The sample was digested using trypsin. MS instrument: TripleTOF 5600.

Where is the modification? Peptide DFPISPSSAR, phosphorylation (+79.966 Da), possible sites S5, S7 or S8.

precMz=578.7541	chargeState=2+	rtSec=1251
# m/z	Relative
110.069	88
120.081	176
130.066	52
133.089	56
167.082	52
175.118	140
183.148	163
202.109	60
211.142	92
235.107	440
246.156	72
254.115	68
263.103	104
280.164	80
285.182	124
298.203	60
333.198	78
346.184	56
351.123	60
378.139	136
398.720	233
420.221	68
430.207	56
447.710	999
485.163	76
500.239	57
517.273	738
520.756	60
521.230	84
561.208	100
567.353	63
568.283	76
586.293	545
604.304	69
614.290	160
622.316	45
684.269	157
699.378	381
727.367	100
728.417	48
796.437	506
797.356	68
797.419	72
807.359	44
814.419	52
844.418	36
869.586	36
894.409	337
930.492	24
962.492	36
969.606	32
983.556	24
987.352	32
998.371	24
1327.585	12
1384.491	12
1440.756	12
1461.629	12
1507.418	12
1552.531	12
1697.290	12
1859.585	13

Site assignment: S5 (DFPIS[Phospho]PSSAR). Placement on S5 fits y4 at 420.221 and y5 at 517.273; placement on S7 does not. The modification must be on S5, not on S8, to fit y4 at 420.221 and y5 at 517.273.

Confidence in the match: 99%
Peak annotations: 175.12 -> y1 | 246.16 -> y2 | 420.22 -> y4 | 517.27 -> y5 | 684.27 -> y6 | 797.36 -> y7 | 894.41 -> y8 | 447.71 -> y8++ | 263.10 -> b2 | 586.29 -> y6-H3PO4 | 699.38 -> y7-H3PO4 | 796.44 -> y8-H3PO4 | 398.72 -> y8-H3PO4++ | 235.11 -> a2 | 183.15 -> internal-PI-CO | 211.14 -> internal-PI | 120.08 -> immonium F